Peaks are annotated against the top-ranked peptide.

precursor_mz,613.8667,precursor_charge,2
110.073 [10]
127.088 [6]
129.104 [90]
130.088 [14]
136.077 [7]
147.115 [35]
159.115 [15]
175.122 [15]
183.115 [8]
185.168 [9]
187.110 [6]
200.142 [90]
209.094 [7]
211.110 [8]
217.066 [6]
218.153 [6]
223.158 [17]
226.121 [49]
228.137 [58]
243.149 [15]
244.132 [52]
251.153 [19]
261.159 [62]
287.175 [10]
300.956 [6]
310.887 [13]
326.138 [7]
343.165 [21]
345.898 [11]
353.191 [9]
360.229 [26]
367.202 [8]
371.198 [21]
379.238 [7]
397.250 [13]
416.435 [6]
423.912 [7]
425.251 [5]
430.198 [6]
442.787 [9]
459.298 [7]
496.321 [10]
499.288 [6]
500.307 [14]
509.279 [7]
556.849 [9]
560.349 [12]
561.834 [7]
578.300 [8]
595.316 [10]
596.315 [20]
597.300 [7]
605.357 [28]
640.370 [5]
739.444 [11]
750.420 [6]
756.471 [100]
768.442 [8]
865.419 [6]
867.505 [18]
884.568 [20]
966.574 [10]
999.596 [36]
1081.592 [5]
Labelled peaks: y1 +K = 147.115; y2 +N = 261.159; y3 +V = 360.229; y4 +V = 459.298; y5 +T = 560.349; y7 +PV = 756.471; y8 +K = 884.568; y8^2+ = 442.787; y9 +D = 999.596; y9^2+ = 500.307; y10^2+ +L = 556.849; b2 +NL = 228.137; b3 +D = 343.165; b7 = 768.442; b8 +V = 867.505; b9 +V = 966.574; y1-H2O = 129.104; y1-NH3 = 130.088; y2-H2O = 243.149; y2-NH3 = 244.132; y7-NH3 = 739.444; b2-NH3 = 211.110; b3-NH3 = 326.138; b7-H2O = 750.420; b8-H2O^2+ = 425.251; a2 = 200.142; precursor-NH3^2+ = 605.357; internal PVTV = 397.250; internal PVTVV = 496.321
Shortlist:
* NLDKPVTVVNK, 0.99
Mods: none
Chemical formula: C54H95N15O17
Calculated mass: 1225.7030 Da
Mass error: +12.9 ppm
Intensity explained: 68%
Measured neutral mass: 1225.719 Da
Stretches of unproven order: P5-V6

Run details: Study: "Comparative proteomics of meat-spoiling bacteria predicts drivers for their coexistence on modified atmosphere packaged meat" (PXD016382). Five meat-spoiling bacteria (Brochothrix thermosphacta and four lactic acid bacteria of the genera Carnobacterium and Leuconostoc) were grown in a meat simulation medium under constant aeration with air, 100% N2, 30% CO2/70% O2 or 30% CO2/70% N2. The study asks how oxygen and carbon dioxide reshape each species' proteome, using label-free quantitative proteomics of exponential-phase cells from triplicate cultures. Conditions of this sample: material: bacterial cells; medium: meat simulation medium; time: exponential growth phase. Proteins were proteolysed with trypsin. Instrument and fragmentation method: Q Exactive HF-X, HCD.